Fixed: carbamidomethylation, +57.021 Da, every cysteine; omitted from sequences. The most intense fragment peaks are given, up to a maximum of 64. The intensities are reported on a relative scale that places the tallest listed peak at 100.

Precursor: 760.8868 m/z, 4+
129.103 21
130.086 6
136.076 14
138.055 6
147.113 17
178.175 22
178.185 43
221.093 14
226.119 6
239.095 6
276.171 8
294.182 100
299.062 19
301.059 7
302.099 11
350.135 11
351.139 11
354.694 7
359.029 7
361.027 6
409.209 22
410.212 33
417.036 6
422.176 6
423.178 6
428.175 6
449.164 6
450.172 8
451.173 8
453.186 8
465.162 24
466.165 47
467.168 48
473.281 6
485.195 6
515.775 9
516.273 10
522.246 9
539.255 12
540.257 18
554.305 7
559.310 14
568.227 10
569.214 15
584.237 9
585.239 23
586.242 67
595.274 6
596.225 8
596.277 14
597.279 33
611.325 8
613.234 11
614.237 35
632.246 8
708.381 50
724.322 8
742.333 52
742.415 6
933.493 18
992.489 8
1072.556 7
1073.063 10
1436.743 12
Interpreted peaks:
554.305: y5
611.325: y6
708.381: y7
354.694: y7++
933.493: y9
515.775: y10++
1072.556: y21++
742.333: b7
410.212: y8-NH3++
428.175: b4-NH3
724.322: b7-H2O
516.273: y10++ M+1
1073.063: y21++ M+1
Ranked matches:
  QTSQQ[Deamidated]PAGPPAQQRPPPQGGPPQPGPGPQR selected as M+1: 0.30
  QTSQQPAGPPAQ[Deamidated]QRPPPQGGPPQPGPGPQR selected as M+1: 0.10
  something unlisted: 0.60
Precursor neutral mass: 3039.518 Da (M+1 peak)

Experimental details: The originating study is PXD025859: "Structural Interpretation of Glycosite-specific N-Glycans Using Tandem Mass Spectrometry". Experimental condition: organism: Mus musculus; material: brain; treatment: fucosidase. The digestion used trypsin. Measured on Orbitrap Fusion Lumos (HCD).